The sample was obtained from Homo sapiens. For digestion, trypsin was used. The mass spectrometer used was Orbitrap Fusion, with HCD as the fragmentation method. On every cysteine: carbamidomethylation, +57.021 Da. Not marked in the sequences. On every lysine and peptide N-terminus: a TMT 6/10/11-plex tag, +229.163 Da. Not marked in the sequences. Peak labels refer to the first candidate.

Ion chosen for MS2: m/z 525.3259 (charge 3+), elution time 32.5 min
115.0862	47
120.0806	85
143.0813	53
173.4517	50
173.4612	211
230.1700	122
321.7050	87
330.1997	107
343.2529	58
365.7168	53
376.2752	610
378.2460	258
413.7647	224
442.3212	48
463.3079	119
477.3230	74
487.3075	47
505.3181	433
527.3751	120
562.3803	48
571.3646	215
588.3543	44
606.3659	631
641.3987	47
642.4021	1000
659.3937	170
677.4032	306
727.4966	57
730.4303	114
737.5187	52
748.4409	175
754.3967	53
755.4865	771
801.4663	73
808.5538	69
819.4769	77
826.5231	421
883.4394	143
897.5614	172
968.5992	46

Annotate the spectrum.
642.4021 [b4], 755.4865 [b5], 606.3659 [y3], 376.2752 [y1], 505.3181 [y2], 826.5231 [b6], 677.4032 [y4], 571.3646 [b3], 748.4409 [y5], 897.5614 [b7], 659.3937 [y4-H2O], 230.1700 [cleaved tag], 730.4303 [y5-H2O], 330.1997 [y4-H2O 2+], 819.4769 [y6], 801.4663 [y6-H2O], 343.2529 [b1], 727.4966 [a5], 365.7168 [y5-H2O 2+], 143.0813 [internal AA], 442.3212 [b2], 487.3075 [y2-H2O], 115.0862 [internal AA-CO], 968.5992 [b8], 588.3543 [y3-H2O]

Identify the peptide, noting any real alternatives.
LVEALAAATEK
Certainty: near certain

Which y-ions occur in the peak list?
y1, y2, y3, y4, y5 and y6.

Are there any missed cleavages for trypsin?
None were missed.